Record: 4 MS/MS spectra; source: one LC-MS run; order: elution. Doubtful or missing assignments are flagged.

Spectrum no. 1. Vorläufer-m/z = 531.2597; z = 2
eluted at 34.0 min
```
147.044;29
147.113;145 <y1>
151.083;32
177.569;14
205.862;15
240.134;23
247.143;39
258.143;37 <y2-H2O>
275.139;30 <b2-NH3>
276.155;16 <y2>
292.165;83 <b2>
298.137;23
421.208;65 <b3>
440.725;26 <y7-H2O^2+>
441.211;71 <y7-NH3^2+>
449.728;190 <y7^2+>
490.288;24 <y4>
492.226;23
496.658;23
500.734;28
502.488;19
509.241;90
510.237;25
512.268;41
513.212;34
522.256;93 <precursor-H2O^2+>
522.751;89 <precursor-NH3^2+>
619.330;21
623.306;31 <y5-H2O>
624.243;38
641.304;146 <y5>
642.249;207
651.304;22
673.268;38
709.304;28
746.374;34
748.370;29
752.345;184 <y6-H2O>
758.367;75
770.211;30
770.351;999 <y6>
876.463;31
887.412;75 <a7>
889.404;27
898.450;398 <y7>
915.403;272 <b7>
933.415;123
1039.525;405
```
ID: YKEETIEK with a sodium ion in place of a proton (+21.982 Da) (unlocalised)
Certainty: 0.90
Alternative assignments: none

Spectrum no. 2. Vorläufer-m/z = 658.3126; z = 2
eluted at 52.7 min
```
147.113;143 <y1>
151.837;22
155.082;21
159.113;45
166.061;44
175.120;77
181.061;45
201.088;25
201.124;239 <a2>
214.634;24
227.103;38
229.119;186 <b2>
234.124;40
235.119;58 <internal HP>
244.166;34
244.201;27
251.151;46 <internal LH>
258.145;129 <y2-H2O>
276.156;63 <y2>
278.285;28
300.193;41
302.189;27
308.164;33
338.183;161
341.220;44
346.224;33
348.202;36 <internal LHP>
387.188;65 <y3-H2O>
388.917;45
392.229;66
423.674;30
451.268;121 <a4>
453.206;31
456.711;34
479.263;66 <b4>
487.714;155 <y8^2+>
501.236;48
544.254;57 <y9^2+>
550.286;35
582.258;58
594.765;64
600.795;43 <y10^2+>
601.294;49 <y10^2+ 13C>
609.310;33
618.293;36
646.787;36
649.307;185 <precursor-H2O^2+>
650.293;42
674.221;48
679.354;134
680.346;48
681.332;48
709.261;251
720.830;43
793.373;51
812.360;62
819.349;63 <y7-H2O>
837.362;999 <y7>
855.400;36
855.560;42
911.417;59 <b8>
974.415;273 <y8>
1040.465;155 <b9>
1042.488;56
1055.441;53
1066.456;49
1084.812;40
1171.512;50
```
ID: DLLHPSPEEEK with a sodium ion in place of a proton (+21.982 Da) (unlocalised)
Certainty: 0.90
Alternative assignments: none

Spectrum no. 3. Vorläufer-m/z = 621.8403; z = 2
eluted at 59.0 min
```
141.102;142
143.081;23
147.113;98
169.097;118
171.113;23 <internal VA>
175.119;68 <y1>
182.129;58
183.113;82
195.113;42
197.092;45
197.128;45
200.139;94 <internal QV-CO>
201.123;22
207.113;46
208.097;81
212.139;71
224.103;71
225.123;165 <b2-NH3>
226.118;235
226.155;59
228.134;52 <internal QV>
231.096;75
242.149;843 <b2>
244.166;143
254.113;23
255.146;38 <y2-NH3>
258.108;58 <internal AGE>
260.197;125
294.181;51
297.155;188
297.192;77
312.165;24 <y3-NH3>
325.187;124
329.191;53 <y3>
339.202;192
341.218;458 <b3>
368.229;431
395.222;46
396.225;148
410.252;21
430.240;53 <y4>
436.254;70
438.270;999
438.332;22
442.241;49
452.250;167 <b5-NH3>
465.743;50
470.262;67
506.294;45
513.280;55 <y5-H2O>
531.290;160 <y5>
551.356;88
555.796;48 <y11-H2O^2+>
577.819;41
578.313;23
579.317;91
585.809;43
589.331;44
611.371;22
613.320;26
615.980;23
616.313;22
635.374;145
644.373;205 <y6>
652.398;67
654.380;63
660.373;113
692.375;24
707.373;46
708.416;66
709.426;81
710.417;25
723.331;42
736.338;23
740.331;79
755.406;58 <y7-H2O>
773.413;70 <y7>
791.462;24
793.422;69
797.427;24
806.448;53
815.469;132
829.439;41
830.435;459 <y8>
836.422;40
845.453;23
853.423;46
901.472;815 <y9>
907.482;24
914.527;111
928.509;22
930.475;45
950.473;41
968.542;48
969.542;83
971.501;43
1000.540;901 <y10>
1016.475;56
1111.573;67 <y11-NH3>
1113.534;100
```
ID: LQVAGEITTGPR as its M+1 isotope
Certainty: 0.90
Alternative assignments: none
Formula: C53H92N16O18

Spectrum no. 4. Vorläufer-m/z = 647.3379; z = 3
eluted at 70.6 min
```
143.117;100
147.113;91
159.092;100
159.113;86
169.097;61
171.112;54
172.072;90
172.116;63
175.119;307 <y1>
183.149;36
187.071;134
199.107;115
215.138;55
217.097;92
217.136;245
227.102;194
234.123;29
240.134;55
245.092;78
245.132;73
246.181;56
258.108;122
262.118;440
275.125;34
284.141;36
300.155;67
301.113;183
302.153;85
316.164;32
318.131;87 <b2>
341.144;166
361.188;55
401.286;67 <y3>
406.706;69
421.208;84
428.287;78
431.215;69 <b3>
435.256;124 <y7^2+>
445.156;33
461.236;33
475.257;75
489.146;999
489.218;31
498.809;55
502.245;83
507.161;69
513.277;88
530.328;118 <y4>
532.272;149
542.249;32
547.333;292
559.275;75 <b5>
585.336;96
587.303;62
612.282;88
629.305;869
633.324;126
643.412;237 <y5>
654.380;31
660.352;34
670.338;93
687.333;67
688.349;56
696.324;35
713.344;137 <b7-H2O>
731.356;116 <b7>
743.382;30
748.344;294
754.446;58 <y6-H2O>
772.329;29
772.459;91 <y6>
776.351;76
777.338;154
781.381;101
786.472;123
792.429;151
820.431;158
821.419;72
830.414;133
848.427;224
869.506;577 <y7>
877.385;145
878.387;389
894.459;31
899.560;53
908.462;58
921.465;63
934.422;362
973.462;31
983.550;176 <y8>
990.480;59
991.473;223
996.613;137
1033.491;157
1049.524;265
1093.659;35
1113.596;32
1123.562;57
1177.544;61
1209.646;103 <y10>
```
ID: (carb)-HHLGAATPENPEIELLR
Certainty: 0.80
Alternative assignments: none

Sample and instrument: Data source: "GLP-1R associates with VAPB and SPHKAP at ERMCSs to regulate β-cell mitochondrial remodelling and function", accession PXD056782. This one is from Rattus norvegicus. The study asks how the activated GLP-1 receptor in pancreatic beta cells links to mitochondrial remodelling. Anti-FLAG co-immunoprecipitates from rat INS-1 832/3 cells stably expressing SNAP/FLAG-tagged human GLP-1R were analysed by label-free LC-MS/MS to define receptor interactors under vehicle versus brief agonist stimulation. Digestion was done with trypsin. Instrument: Q Exactive; fragmentation: HCD.